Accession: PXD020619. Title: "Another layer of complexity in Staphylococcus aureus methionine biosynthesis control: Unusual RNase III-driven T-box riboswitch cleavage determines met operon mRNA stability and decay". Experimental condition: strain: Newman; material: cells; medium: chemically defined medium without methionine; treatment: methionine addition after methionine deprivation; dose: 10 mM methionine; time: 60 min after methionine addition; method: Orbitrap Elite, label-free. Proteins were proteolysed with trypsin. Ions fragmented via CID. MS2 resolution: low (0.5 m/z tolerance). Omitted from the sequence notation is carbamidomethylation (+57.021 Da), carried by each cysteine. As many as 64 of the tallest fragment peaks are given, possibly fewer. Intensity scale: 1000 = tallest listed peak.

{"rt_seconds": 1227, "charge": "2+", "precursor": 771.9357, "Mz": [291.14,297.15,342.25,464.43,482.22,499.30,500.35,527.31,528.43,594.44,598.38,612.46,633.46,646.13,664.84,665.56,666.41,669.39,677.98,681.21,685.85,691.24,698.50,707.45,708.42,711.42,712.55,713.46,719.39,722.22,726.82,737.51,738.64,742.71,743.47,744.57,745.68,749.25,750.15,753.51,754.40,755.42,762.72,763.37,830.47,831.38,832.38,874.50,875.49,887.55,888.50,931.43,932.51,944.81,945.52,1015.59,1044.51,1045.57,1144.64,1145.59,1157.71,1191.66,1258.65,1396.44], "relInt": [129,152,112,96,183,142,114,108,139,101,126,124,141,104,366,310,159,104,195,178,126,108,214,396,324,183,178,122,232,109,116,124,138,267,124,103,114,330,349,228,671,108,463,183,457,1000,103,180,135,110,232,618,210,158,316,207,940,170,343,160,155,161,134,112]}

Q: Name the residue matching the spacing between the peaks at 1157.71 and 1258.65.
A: Gap: 100.94 | Match: threonine (T) | Residue mass: 101.05

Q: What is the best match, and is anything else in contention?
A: {"GKVTIIGGGQAGTNAAK": "99%"}

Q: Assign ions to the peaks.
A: {"482.22": "b5-NH3", "499.30": "b5", "594.44": "b6-H2O", "612.46": "b6", "669.39": "b7", "762.72": "precursor-H2O 2+", "874.50": "y10", "931.43": "y11", "932.51": "y11 13C", "1044.51": "y12", "1045.57": "y12 13C", "1157.71": "y13", "1258.65": "y14"}

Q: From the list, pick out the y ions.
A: y10, y11, y12, y13 and y14.

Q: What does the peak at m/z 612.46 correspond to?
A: The ion b6 accounts for m/z 612.46: the first 6 residues (GKVTII), charge 1+.